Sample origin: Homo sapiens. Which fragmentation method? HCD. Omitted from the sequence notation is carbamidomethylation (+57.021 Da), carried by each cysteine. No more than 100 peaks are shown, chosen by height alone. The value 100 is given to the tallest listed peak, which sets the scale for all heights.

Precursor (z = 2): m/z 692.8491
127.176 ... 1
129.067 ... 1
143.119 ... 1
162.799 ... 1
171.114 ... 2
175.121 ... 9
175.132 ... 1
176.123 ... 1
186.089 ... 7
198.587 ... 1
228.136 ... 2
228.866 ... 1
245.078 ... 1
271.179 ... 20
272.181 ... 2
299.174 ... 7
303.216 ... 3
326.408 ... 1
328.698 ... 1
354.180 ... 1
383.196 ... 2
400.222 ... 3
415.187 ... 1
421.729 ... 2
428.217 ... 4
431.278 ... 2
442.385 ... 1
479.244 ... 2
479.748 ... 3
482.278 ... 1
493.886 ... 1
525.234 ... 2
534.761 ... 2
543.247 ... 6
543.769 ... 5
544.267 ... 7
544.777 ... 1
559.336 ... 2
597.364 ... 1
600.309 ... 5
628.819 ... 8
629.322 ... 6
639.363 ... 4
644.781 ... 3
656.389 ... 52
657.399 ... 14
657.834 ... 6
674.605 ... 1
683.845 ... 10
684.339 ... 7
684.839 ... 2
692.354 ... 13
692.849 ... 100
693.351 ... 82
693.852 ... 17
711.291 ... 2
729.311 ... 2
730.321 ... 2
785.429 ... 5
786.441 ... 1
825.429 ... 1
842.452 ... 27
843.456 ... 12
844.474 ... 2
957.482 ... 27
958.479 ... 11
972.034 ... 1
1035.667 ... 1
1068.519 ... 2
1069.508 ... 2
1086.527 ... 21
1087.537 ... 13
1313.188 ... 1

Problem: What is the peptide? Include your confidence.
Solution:
1. AGGLEDGEPQQKR | near certain

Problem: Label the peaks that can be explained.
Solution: 692.849 prec^2, 693.351 prec^2 isotope, 656.389 y(5), 842.452 y(7), 957.482 y(8), 1086.527 y(9), 271.179 a(4), 693.852 prec^2 2nd isotope, 1087.537 y(9) isotope, 843.456 y(7) isotope, 958.479 y(8) isotope, 683.845 prec-18^2, 175.121 y(1), 628.819 y(11)^2, 544.267 y(9)^2 isotope, 299.174 b(4), 186.089 b(3), 629.322 y(11)^2 isotope, 543.247 b(6), 543.769 y(9)^2, 785.429 y(6), 600.309 y(10)^2, 639.363 y(5)-17, 428.217 b(5), 303.216 y(2), 400.222 a(5), 431.278 y(3), 534.761 y(9)-18^2, 729.311 b(8), 1069.508 y(9)-17, 559.336 y(4), 272.181 a(4) isotope, 1068.519 y(9)-18, 525.234 b(6)-18, 421.729 y(7)^2, 228.136 int GGL, 479.244 y(8)^2, 171.114 int GL, 415.187 int GLED, 825.429 y(7)-17, 354.180 int PQQ, 129.067 b(2), 482.278 int PQQK, 176.123 y(1) isotope, 245.078 int ED, 143.119 int GL-28

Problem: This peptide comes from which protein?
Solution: Zinc phosphodiesterase ELAC protein 2 (ELAC2, Q9BQ52), residues 800 to 812.

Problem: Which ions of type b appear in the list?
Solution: b2, b3, b4, b5, b6 and b8.